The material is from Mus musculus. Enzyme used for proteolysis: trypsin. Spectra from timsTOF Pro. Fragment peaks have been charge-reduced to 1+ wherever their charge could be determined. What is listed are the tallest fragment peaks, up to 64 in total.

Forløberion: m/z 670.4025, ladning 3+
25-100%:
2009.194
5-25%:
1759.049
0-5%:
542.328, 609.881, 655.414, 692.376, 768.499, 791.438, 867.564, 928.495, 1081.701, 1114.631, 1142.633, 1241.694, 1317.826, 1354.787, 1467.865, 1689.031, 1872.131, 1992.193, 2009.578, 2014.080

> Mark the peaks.
precursor 2009.194, y16 1759.049, b10 1142.633, y17 1872.131, y5 542.328, b12 1354.787, y8 867.564, b7 692.376, b13 1467.865, b11 1241.694, y7 768.499, y9 1081.701, b8 791.438, y10++ 609.881, a10 1114.631, y6 655.414, y11 1317.826, b9 928.495

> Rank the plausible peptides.
1) HIAAAVEVHK[hydroxyisobutyryl]VLLPGLQK (confidence 0.90)